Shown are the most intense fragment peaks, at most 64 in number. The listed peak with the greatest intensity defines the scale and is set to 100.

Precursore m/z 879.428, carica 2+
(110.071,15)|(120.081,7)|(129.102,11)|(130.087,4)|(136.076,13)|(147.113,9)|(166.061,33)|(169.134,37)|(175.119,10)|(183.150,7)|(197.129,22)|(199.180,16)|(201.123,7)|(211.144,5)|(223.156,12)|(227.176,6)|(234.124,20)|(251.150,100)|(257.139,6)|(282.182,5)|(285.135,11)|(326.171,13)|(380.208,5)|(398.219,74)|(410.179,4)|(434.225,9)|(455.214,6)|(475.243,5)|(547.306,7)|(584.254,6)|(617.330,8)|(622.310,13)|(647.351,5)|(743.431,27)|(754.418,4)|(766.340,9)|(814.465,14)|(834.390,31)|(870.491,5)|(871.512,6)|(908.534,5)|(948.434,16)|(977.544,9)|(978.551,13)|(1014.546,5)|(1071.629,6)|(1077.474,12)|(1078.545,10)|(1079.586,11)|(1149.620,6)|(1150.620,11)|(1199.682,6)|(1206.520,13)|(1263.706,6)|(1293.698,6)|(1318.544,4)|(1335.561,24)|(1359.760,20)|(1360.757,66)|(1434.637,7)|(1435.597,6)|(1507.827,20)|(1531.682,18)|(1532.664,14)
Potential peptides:
1. IIPVEEENPDFWNR (very high)
Formula: C80H116N20O25; Intensity explained: 23%; Backbone bonds with an ion: 10 of 13; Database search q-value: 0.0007; Neutral mass: 1756.841 Da; Order not fixed by the main ion series: P9-D10, W12-N13
Assignments: {"175.119": "y1", "475.243": "y3", "622.310": "y4", "834.390": "y6", "948.434": "y7", "1077.474": "y8", "1206.520": "y9", "1335.561": "y10", "1434.637": "y11", "1531.682": "y12", "766.340": "y12^2", "227.176": "b2", "1318.544": "y10-NH3", "199.180": "a2", "326.171": "int(PVE)", "455.214": "int(PVEE)", "584.254": "int(PVEEE)", "120.081": "immonium F"}

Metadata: Sample source (organism): Homo sapiens. Experimental condition: material: integrin adhesion complexes from keratinocytes; time: 72 h culture; extract: DTBP-crosslinked integrin adhesion complex isolation, in-gel trypsin digestion. Protease for the digest: trypsin. The mass spectrometer was Q Exactive HF.